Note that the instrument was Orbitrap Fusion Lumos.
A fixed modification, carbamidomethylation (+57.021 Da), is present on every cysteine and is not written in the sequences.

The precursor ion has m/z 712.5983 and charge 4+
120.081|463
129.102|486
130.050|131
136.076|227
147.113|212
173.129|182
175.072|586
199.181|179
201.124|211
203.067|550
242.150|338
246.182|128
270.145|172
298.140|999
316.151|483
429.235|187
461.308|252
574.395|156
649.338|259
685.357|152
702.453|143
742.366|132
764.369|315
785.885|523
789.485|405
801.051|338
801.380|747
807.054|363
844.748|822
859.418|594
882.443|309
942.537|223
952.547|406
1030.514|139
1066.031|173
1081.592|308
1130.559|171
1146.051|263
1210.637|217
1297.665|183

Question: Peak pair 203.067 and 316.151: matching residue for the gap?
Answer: The gap comes to 113.084. The residue that fits is leucine or isoleucine (L/I), residue mass 113.084.

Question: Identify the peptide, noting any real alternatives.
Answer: DSLLQCADKVFSDASEEYSQLSKVK
Confidence: 0.99

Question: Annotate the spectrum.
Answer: 298.140 is b3-H2O+, 844.748 is y22+++, 859.418 is y15++, 175.072 is a2+, 203.067 is b2+, 785.885 is y14++, 129.102 is y1-H2O+, 316.151 is b3+, 120.081 is imm(F), 952.547 is y8+, 789.485 is y7+, 807.054 is y21+++, 242.150 is int. LQ, 764.369 is y20+++, 882.443 is y23+++, 1081.592 is y9+, 1146.051 is y20++, 649.338 is y11++, 461.308 is y4+, 136.076 is imm(Y), 1210.637 is y10+, 147.113 is y1+, 201.124 is int. SL, 429.235 is b4+, 1297.665 is y11+, 173.129 is int. SL-CO, 1066.031 is y19++, 1130.559 is b10+, 574.395 is y5+, 702.453 is y6+, 1030.514 is y18++, 742.366 is y13++, 246.182 is y2+